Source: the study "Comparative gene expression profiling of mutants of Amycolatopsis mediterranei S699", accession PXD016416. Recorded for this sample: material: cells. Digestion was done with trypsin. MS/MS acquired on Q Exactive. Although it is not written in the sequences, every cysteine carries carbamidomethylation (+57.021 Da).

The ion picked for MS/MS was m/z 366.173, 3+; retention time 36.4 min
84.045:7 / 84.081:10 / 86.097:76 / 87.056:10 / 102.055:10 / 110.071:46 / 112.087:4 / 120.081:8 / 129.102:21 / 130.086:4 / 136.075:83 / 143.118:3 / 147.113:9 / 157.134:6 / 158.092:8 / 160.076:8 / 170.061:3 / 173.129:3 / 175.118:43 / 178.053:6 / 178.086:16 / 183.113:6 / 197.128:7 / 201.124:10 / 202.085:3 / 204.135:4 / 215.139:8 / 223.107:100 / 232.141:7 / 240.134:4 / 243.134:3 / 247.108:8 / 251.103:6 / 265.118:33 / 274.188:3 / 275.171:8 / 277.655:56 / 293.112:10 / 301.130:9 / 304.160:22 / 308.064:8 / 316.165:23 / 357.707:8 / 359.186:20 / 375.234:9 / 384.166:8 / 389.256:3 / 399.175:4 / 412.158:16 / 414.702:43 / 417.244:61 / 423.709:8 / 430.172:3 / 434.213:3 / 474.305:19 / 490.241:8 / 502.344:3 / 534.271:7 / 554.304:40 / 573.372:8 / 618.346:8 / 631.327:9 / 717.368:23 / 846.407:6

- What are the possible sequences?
  SYEYHLER
Assignment confidence: very strong, 99%
Next best: n/a

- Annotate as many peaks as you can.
  223.107 -> a2, 136.075 -> imm Y, 86.097 -> imm L/I, 417.244 -> y3, 277.655 -> y4++, 110.071 -> imm H, 414.702 -> y6-H2O++, 175.118 -> y1, 554.304 -> y4, 265.118 -> YE-CO internal, 717.368 -> y5, 304.160 -> y2, 359.186 -> y5++, 412.158 -> EYH-H2O internal, 293.112 -> YE internal, 102.055 -> imm E, 301.130 -> YH internal, 215.139 -> LE-CO internal, 423.709 -> y6++, 158.092 -> y1-NH3, 84.045 -> imm E-H2O, 251.103 -> b2, 846.407 -> y6, 112.087 -> imm R-NH3, 430.172 -> EYH internal, 243.134 -> LE internal

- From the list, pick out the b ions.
  b2.